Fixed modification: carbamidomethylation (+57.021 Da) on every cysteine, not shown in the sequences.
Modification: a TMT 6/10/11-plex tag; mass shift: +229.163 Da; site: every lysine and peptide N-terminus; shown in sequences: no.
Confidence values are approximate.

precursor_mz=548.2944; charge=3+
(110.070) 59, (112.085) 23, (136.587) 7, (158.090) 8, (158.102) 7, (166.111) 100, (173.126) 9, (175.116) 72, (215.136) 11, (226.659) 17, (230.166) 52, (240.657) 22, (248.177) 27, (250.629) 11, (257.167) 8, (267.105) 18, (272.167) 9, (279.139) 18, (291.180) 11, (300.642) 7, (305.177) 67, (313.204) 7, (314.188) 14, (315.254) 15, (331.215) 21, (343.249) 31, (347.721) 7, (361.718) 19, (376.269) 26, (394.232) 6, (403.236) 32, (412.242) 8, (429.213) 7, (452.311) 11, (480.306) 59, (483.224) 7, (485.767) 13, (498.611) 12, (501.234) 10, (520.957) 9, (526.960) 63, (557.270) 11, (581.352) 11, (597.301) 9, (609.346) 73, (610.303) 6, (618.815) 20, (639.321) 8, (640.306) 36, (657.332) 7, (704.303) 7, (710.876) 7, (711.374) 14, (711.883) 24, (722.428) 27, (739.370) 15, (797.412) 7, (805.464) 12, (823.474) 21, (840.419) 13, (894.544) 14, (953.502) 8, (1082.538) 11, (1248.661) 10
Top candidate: LHELTVM(+15.99)QDRR 0.99
Elemental formula: C66[13C]4H120N21[15N]O21S; Calculated monoisotopic mass: 1641.8824 Da; Share of listed intensity explained: 70%; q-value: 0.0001; Measured neutral mass: 1641.861 Da
Peak annotations:
(110.070) 59 H immonium, (112.085) 23 R-NH3 immonium, (136.587) 7 ?, (158.090) 8 y1-NH3, (158.102) 7 ?, (166.111) 100 y2(2+), (173.126) 9 ?, (175.116) 72 y1, (215.136) 11 int LT, (226.659) 17 ?, (230.166) 52 cleaved tag, (240.657) 22 b2(2+), (248.177) 27 ?, (250.629) 11 ?, (257.167) 8 ?, (267.105) 18 int HE, (272.167) 9 ?, (279.139) 18 y4-NH3(2+), (291.180) 11 ?, (300.642) 7 ?, (305.177) 67 b3(2+), (313.204) 7 y2-H2O, (314.188) 14 y2-NH3, (315.254) 15 a1, (331.215) 21 y2, (343.249) 31 b1, (347.721) 7 ?, (361.718) 19 b4(2+), (376.269) 26 ?, (394.232) 6 ?, (403.236) 32 b5-H2O(2+), (412.242) 8 b5(2+), (429.213) 7 y3-NH3, (452.311) 11 a2, (480.306) 59 b2, (483.224) 7 ?, (485.767) 13 ?, (498.611) 12 ?, (501.234) 10 ?, (520.957) 9 ?, (526.960) 63 p-CH4SO(3+), (557.270) 11 y4-NH3, (581.352) 11 a3, (597.301) 9 ?, (609.346) 73 b3, (610.303) 6 ?, (618.815) 20 ?, (639.321) 8 ?, (640.306) 36 ?, (657.332) 7 y5-CH4SO, (704.303) 7 y5-NH3, (710.876) 7 ?, (711.374) 14 ?, (711.883) 24 ?, (722.428) 27 b4, (739.370) 15 ?, (797.412) 7 ?, (805.464) 12 b5-H2O, (823.474) 21 b5, (840.419) 13 ?, (894.544) 14 ?, (953.502) 8 ?, (1082.538) 11 ?, (1248.661) 10 b9-CH4SO

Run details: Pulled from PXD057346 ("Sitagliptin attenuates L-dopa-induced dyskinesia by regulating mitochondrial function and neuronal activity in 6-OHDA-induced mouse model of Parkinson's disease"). The biological source of the sample is Mus musculus. The proteins were cleaved with trypsin. Which instrument and fragmentation? Orbitrap Exploris 240 and HCD.